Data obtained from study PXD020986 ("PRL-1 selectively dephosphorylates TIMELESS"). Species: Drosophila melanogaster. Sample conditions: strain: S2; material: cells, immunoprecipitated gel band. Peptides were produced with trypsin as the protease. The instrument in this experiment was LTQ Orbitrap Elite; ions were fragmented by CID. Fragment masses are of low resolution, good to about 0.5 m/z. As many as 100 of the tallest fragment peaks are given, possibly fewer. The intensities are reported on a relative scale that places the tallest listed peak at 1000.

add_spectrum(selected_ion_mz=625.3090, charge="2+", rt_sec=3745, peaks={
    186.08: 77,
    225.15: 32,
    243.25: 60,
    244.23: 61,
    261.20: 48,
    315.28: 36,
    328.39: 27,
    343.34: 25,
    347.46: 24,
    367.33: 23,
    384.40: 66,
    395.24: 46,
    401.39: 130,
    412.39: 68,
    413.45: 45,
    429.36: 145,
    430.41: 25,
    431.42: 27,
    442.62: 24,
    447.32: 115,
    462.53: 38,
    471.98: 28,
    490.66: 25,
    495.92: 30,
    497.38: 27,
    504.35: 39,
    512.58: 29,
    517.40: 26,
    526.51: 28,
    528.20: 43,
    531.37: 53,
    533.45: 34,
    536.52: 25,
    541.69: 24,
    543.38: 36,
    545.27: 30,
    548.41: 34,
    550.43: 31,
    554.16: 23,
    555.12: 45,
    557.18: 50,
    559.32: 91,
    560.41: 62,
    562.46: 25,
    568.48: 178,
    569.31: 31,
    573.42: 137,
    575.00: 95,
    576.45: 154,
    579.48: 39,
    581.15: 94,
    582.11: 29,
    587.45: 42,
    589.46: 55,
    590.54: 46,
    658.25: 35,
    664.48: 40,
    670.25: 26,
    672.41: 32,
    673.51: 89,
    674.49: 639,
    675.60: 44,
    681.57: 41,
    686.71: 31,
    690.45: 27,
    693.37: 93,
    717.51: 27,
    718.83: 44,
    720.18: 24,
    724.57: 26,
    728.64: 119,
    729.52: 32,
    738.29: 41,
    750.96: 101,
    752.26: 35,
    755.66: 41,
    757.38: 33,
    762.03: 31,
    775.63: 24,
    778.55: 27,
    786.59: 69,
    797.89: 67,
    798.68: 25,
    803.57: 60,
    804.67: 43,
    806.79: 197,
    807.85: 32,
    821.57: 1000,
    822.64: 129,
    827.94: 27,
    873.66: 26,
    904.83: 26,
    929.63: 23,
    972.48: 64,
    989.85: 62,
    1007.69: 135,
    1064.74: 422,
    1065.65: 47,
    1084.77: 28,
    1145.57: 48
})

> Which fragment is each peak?
b3-H2O at 225.15; y2-NH3 at 244.23; y2 at 261.20; a4 at 401.39; b4-NH3 at 412.39; b4 at 429.36; y3 at 447.32; b5-NH3 at 559.32; y4 at 560.41; y10++ at 568.48; b5 at 576.45; b7-H2O at 672.41; b7-NH3 at 673.51; y6 at 674.49; y6 isotope at 675.60; b7 at 690.45; b8-NH3 at 786.59; b8 at 803.57; y7 at 821.57; y7 isotope at 822.64; y8 at 1007.69; y9 at 1064.74; y9 isotope at 1065.65

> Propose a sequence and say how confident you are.
1. NAGWFGGLWNK [confident, 99%]

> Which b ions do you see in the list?
b4, b5, b7 and b8.